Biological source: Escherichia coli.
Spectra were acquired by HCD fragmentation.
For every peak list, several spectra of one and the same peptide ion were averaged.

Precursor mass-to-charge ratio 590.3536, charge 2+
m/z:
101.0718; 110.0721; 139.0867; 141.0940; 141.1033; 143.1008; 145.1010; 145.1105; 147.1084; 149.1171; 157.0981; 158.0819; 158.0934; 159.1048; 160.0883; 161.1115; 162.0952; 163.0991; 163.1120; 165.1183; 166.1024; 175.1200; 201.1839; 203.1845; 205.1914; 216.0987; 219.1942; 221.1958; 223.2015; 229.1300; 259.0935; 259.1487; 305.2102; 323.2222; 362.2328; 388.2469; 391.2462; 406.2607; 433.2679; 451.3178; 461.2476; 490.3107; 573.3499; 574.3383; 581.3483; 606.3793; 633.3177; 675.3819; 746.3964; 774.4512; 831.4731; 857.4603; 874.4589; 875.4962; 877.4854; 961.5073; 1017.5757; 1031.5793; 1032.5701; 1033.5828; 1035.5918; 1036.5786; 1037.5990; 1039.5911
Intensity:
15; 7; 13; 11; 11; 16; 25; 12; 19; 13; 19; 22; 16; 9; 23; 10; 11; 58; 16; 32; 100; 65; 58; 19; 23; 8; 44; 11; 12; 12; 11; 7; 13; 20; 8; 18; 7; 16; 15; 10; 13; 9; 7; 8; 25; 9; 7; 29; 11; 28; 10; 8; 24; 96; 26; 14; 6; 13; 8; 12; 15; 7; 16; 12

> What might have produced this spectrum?
[+304.2054]-TVTLSQAR
Conf.: near certain

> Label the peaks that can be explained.
101.0718 -> imm. Q | 158.0934 -> y1-NH3 | 175.1200 -> y1 | 229.1300 -> y2-NH3 | 305.2102 -> whole tag | 406.2607 -> b1 | 461.2476 -> y4 | 574.3383 -> y5 | 581.3483 -> precursor-H2O(2+) | 606.3793 -> b3 | 675.3819 -> y6 | 774.4512 -> y7

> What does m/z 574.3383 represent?
The peak at m/z 574.3383 is assigned to y5, which represents the last 5 residues (LSQAR), charge 1+.

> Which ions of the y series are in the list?
y1, y4, y5, y6 and y7.

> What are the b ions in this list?
b1 and b3.